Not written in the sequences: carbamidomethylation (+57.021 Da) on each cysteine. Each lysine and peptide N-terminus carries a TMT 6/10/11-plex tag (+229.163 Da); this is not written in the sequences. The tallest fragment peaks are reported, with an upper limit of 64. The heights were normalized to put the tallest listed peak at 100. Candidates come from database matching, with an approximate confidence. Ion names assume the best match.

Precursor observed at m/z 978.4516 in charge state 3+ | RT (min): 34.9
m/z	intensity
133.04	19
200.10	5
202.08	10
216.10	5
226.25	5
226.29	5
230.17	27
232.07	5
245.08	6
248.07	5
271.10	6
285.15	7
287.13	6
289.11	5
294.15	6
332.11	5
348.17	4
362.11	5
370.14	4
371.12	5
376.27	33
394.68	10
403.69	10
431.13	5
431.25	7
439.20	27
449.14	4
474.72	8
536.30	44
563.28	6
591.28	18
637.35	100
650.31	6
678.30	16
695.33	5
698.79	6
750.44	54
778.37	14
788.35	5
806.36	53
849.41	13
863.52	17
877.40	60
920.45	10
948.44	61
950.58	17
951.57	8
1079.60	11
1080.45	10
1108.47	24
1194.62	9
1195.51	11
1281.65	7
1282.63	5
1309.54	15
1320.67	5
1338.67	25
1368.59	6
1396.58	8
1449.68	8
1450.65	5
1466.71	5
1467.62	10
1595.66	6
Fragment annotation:
* 133.04 = immonium C(cam)
* 200.10 = int. QA
* 202.08 = int. SN
* 216.10 = int. SQ
* 230.17 = cleaved tag
* 232.07 = int. AC
* 245.08 = int. DE
* 248.07 = int. SC
* 271.10 = int. SNS-18
* 287.13 = int. SQA
* 289.11 = int. SNS
* 332.11 = int. SDE
* 362.11 = int. CSN
* 376.27 = y1
* 431.25 = b3
* 449.14 = int. CSNS
* 536.30 = y2
* 563.28 = a4
* 591.28 = b4
* 637.35 = y3
* 650.31 = a5
* 678.30 = b5
* 750.44 = y4
* 778.37 = a6
* 788.35 = b6-18
* 806.36 = b6
* 849.41 = a7
* 863.52 = y5
* 877.40 = b7
* 920.45 = a8
* 948.44 = b8
* 1079.60 = y7
* 1108.47 = b9
* 1194.62 = y8
* 1195.51 = b10
* 1281.65 = y9
* 1309.54 = b11
* 1320.67 = y10-18
* 1338.67 = y10
* 1368.59 = a12
* 1396.58 = b12
* 1467.62 = b13
* 1595.66 = b14
Match: GGSCSQAACSNSAQGSDESLITCK
Conf.: very strong, 99%
PTMs: only the fixed ones | Molecular formula: C109[13C]8H195N33[15N]2O46S3 | Monoisotopic mass: 2932.3367 Da | Mass error: -1.3 ppm | Backbone bonds with an ion: 20 of 23 | Organism: Homo sapiens | Precursor neutral mass: 2932.333 Da | Stretches of unproven order: G1-S3, E18-S19

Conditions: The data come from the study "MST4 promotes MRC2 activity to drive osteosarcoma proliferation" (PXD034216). This one is from Homo sapiens. Conditions of this sample: strain: SaOS-2; material: osteosarcoma cells; tmt mix: MST4 overexpression and empty vector control, three replicates each. Proteolysis was carried out with trypsin. Data were collected with HCD fragmentation on Orbitrap Fusion.